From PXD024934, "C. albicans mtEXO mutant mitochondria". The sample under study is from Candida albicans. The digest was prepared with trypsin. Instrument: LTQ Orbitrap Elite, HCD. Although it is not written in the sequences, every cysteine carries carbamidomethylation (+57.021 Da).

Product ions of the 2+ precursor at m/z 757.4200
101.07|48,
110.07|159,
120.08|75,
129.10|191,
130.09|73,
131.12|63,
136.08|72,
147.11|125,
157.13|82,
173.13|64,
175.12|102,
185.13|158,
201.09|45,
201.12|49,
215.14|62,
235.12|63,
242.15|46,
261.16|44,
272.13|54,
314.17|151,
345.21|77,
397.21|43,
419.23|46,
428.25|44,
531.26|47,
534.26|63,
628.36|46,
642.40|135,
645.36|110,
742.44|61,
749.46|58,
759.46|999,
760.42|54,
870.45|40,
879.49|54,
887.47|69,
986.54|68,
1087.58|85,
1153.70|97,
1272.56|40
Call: LAELTVQNPSSNLK
Assignment confidence: 99%
Mods: none | Chemical formula: C65H112N18O23 | Calculated mass: 1512.8148 Da | Mass error: +7.0 ppm | Explained intensity: 32% | Bonds covered: 7 of 13 | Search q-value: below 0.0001 | Source protein: 1-phosphatidylinositol 4-kinase (STT4, A0A1D8PTE0) | Position in protein: 19-32
Annotation: 101.07 (imm. Q) | 129.10 (y1-H2O) | 130.09 (y1-NH3) | 147.11 (y1) | 157.13 (a2) | 185.13 (b2) | 272.13 (int(PSS)) | 314.17 (b3) | 645.36 (y6) | 870.45 (y8-NH3) | 887.47 (y8) | 986.54 (y9) | 1087.58 (y10)